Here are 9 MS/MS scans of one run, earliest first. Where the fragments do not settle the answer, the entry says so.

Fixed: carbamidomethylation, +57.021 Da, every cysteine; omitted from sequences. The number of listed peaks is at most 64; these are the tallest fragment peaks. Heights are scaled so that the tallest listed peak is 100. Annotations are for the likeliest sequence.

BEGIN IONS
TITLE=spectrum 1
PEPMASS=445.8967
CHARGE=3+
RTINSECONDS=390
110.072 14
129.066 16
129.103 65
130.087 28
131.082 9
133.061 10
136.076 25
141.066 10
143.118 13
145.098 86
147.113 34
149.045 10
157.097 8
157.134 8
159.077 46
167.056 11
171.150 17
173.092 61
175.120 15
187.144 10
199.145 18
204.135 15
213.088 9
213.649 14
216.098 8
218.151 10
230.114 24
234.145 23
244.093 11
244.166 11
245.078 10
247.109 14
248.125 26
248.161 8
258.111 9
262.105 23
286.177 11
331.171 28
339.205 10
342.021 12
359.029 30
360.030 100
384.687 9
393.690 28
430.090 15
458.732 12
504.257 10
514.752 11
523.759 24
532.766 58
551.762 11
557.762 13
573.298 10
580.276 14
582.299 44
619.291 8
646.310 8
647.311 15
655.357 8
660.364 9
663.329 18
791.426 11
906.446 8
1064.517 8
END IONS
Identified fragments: 147.113 = y1 +K, 234.145 = y2 +S, 663.329 = y6, 791.426 = y7 +K, 906.446 = y8 +D, 504.257 = y9++ +T, 1064.517 = y10 +G, 532.766 = y10++, 582.299 = y11++ +V, 173.092 = b2 +TA, 129.103 = y1-H2O, 130.087 = y1-NH3, 646.310 = y6-NH3, 523.759 = y10-H2O++, 573.298 = y11-H2O++, 145.098 = a2, 244.166 = a3
Peptide call: TAVGTDKEQTASK
Posterior probability: 99%
Intensity explained: 40% | Backbone bonds with an ion: 8 of 12 | Residues whose order the peaks leave open: T1-A2, E8-A11

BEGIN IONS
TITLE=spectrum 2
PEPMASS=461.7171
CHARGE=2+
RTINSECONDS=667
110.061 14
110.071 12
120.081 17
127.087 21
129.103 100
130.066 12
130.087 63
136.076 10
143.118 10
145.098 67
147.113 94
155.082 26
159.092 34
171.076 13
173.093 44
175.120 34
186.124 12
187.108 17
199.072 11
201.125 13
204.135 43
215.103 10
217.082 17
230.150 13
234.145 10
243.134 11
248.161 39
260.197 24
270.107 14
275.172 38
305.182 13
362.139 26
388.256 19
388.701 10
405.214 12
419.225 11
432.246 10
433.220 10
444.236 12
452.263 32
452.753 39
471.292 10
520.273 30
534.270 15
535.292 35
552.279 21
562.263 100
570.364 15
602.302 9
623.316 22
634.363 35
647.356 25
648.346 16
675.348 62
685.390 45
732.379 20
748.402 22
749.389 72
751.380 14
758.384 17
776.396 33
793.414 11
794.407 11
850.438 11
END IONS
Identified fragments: 147.113 = y1 +K, 234.145 = y2 +S, 305.182 = y3 +A, 419.225 = y4 +N, 520.273 = y5 +T, 217.082 = b2 +ES, 129.103 = y1-H2O, 130.087 = y1-NH3, 199.072 = b2-H2O, 159.092 = Imm-W
Peptide call: ESWTNASK
Posterior probability: 99%
Intensity explained: 23% | Backbone bonds with an ion: 6 of 7 | Residues whose order the peaks leave open: E1-S2
Likely co-fragmented peptide: ATDVM[Oxidation]IAGK (2+), giving 173.093 = b2, 204.135 = y2, 275.172 = y3, 388.256 = y4, 535.292 = y5, 634.363 = y6, 749.389 = y7, 850.438 = y8

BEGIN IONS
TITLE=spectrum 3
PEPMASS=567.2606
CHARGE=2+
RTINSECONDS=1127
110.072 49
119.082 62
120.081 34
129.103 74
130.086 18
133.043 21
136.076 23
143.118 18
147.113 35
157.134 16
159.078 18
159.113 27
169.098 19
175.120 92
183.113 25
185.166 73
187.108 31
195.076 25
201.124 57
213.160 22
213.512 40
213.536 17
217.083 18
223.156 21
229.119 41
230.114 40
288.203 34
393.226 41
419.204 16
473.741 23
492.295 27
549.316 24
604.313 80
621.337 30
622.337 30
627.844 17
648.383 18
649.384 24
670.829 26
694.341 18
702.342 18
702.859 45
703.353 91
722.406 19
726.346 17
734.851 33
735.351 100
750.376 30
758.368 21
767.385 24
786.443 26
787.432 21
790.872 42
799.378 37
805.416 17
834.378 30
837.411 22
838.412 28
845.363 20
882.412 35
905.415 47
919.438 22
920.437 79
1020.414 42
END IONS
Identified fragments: 147.113 = y1 +K, 604.313 = y5, 834.378 = y7 +DD, 905.415 = y8 +A, 1020.414 = y9 +D, 229.119 = b2 +LD, 129.103 = y1-H2O, 130.086 = y1-NH3, 201.124 = a2, 133.043 = Imm-C(cam)
Peptide call: LDADDPCSIK
Posterior probability: 99%
Intensity explained: 20% | Backbone bonds with an ion: 5 of 9 | Residues whose order the peaks leave open: P6-I9
Likely co-fragmented peptide: TQERPM[Oxidation]TSEEVFAR (3+), giving 175.120 = y1, 230.114 = b2, 393.226 = y3, 492.295 = y4, 621.337 = y5, 750.376 = y6, 837.411 = y7

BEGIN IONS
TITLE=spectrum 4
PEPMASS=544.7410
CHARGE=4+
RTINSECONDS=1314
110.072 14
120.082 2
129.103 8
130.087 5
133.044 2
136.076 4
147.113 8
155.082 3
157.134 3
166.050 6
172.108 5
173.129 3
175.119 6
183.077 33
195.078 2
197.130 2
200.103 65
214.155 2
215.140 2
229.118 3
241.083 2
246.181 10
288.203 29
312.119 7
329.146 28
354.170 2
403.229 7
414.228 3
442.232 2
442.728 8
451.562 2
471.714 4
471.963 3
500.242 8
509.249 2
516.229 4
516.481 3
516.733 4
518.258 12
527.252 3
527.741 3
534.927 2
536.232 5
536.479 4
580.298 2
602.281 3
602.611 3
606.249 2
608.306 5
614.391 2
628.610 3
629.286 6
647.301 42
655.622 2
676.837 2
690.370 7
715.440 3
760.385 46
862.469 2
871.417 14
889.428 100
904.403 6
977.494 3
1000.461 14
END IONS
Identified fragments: 147.113 = y1 +K, 246.181 = y2 +V, 690.370 = y6, 608.306 = y11++, 676.837 = y12++ +H, 451.562 = y12+++, 534.927 = y14+++ +SY, 602.281 = y16+++ +SD, 655.622 = y17+++ +C, 516.229 = y18++++ +P, 129.103 = y1-H2O, 130.087 = y1-NH3, 195.078 = b2-NH3, 110.072 = Imm-H, 133.044 = Imm-C(cam), 136.076 = Imm-Y, 516.481 = y18++++ isotope, 516.733 = y18++++ 2nd isotope, 602.611 = y16+++ isotope
Peptide call: NPCSDSYHGPYAHSEVEVK
Posterior probability: 90%
Intensity explained: 15% | Backbone bonds with an ion: 9 of 18 | Residues whose order the peaks leave open: S4-D5, S6-Y7, G9-H13, S14-E17
Likely co-fragmented peptide: AQEIEDDLR (2+), giving 175.119 = y1, 200.103 = b2, 288.203 = y2, 329.146 = b3, 403.229 = y3, 442.232 = b4, 518.258 = y4, 647.301 = y5, 760.385 = y6, 889.428 = y7

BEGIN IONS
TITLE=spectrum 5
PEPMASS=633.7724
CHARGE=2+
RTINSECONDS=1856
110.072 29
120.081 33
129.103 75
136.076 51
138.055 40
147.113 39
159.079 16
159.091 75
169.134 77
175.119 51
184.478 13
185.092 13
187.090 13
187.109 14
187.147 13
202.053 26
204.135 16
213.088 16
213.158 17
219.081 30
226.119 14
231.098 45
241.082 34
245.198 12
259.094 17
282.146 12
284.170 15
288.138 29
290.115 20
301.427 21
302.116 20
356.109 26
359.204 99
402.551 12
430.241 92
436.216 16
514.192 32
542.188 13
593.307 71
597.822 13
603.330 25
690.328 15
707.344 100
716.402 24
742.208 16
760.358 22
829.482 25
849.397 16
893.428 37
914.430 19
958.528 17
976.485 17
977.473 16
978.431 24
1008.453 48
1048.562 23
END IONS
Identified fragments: 175.119 = y1 +R, 359.204 = y3 +PS, 430.241 = y4 +A, 593.307 = y5 +Y, 707.344 = y6 +N, 893.428 = y7 +W, 1008.453 = y8 +D, 259.094 = b2 +EE, 241.082 = b2-H2O, 356.109 = b3-H2O, 542.188 = b4-H2O, 231.098 = a2, 185.092 = internal-PS, 302.116 = internal-DW, 136.076 = Imm-Y, 159.091 = Imm-W
Peptide call: EEDWNYAPSR
Posterior probability: 99%
Intensity explained: 46% | Backbone bonds with an ion: 7 of 9 | Residues whose order the peaks leave open: P8-S9

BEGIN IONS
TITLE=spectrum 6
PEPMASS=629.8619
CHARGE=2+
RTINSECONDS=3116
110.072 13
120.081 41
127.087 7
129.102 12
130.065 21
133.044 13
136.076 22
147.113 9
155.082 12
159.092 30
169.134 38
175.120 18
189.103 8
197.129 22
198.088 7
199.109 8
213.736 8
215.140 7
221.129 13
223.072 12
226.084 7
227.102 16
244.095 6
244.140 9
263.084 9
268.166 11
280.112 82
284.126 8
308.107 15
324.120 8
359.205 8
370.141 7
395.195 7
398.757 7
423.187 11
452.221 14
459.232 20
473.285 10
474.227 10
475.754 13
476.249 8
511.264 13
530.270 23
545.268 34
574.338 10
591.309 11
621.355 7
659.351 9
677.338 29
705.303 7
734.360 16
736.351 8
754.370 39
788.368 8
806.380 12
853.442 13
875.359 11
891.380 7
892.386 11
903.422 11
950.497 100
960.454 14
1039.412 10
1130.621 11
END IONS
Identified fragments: 175.120 = y1 +R, 1130.621 = y9, 621.355 = precursor-NH3++, 120.081 = Imm-F
Peptide call: KPEQIVEFLR
Posterior probability: 60%
Likely co-fragmented peptide: CFPVYSEISR (2+), giving 308.107 = b2, 591.309 = y5, 754.370 = y6, 853.442 = y7, 950.497 = y8

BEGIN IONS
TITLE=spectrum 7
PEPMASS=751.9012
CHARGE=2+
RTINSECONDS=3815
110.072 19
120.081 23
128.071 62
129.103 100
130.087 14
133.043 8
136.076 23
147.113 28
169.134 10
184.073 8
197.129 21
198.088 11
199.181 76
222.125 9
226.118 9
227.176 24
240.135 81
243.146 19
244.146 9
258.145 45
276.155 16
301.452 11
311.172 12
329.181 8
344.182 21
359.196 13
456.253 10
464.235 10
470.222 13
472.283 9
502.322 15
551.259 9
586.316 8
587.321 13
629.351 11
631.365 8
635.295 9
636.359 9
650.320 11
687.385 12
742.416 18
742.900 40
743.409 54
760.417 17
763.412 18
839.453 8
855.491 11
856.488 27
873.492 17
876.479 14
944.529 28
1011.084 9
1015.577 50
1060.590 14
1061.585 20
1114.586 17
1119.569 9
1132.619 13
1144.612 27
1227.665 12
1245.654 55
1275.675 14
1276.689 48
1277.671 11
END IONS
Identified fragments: 147.113 = y1 +K, 276.155 = y2 +E, 502.322 = y4 +LL, 631.365 = y5 +E, 760.417 = y6 +E, 873.492 = y7 +I, 944.529 = y8 +A, 1015.577 = y9 +A, 1144.612 = y10 +E, 1245.654 = y11 +T, 687.385 = y12++ +K, 258.145 = b2 +EK, 359.196 = b3 +T, 1227.665 = b11, 129.103 = y1-H2O, 130.087 = y1-NH3, 855.491 = y7-H2O, 240.135 = b2-H2O, 470.222 = b4-H2O, 742.900 = precursor-H2O++, 743.409 = precursor-H2O++ isotope
Peptide call: EKTEAAIEELLEK
Posterior probability: 99%
Intensity explained: 47% | Backbone bonds with an ion: 11 of 12 | Residues whose order the peaks leave open: none

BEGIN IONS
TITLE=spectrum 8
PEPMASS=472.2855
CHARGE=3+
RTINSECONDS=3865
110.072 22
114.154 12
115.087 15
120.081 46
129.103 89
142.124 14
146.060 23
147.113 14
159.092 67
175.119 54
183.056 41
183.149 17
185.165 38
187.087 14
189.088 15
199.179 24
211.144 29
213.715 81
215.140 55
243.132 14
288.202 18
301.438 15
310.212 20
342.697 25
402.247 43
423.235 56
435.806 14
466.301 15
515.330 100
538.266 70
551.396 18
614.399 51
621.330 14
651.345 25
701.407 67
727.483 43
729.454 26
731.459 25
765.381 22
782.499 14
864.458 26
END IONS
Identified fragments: 175.119 = y1 +R, 423.235 = y3 +FT, 538.266 = y4 +D, 651.345 = y5 +I, 765.381 = y6 +N, 864.458 = y7 +V, 551.396 = b5, 310.212 = internal-PLV, 120.081 = Imm-F
Peptide call: LKPLVVNIDFTR
Posterior probability: 99%
Intensity explained: 24% | Backbone bonds with an ion: 6 of 11 | Residues whose order the peaks leave open: L1-V5, F10-T11

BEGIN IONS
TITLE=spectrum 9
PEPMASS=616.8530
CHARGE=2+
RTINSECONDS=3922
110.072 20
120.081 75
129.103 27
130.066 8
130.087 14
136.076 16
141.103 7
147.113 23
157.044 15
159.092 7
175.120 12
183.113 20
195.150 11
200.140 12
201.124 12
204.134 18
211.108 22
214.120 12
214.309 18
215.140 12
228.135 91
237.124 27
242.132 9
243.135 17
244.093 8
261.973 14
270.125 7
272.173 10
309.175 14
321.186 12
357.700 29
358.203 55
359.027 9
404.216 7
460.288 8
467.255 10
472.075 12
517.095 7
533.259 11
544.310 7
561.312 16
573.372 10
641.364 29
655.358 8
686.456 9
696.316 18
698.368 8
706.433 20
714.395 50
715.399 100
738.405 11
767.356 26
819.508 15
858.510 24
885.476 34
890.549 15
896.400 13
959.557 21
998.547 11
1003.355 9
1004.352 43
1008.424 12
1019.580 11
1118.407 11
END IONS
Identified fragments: 175.120 = y1 +R, 706.433 = y6, 819.508 = y7 +I, 890.549 = y8 +A, 1019.580 = y9 +E, 214.120 = b2 +VN, 136.076 = Imm-Y
Peptide call: VNEAIAILYAR
Posterior probability: 90%
Intensity explained: 8% | Backbone bonds with an ion: 5 of 10 | Residues whose order the peaks leave open: V1-N2, A6-A10
Likely co-fragmented peptide: AGFTGDILLTAR (2+), giving 460.288 = y4, 573.372 = y5, 686.456 = y6, 858.510 = y8, 959.557 = y9

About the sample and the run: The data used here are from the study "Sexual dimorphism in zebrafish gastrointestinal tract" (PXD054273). Sampled organism(s): Danio rerio. Label-free proteomics of the zebrafish gastrointestinal tract to identify proteins underlying sexual dimorphism in digestion, absorption and drug metabolism. The protease here was trypsin. Spectra were recorded on Q Exactive HF using HCD fragmentation.